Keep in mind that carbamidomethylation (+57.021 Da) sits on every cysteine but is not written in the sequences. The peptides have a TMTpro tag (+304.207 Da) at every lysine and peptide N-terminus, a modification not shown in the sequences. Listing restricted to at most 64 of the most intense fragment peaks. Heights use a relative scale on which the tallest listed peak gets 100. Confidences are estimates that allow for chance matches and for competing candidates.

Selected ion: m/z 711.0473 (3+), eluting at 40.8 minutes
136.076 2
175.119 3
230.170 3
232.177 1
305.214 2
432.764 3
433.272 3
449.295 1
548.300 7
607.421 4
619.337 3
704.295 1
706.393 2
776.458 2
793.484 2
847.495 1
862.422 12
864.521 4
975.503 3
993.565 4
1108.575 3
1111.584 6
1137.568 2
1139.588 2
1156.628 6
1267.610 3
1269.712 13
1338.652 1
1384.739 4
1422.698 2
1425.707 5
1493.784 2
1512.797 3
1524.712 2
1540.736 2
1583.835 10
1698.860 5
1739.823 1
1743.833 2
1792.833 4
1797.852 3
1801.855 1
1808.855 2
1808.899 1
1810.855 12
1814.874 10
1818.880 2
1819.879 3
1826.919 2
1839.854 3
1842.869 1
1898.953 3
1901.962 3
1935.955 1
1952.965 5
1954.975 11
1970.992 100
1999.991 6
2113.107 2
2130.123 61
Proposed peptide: QDAQDLYEAGEKR
Est. probability: 99%
Modifications: only the fixed ones | Molecular formula: C79[13C]14H149N21[15N]4O31 | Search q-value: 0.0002 | Source protein: Annexin A4 (Anxa4, P55260) | Species: Rattus norvegicus | Residues whose order the peaks leave open: G10-E11
Assigned peaks: 1269.712: y8; 862.422: b5; 1583.835: y11; 548.300: b2; 1156.628: y7; 1698.860: y12; 1384.739: y9; 607.421: y2; 993.565: y6; 864.521: y5; 175.119: y1; 975.503: b6; 433.272: b1; 1512.797: y10; 432.764: y5++; 619.337: b3; 1267.610: b8; 136.076: Y immonium; 793.484: y4; 1524.712: b11; 305.214: whole tag; 776.458: y4-NH3; 847.495: y5-NH3; 1338.652: b9

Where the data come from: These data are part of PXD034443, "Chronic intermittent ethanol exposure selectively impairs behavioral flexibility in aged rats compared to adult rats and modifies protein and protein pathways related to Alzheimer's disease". The sample was sourced from Rattus norvegicus. Sample conditions: material: hippocampus; time: aged (70 weeks old at start); tmt mix: ethanol gavage and water gavage rats; fraction: 14. Proteolytic enzyme: trypsin. Instrument of acquisition: Q Exactive HF.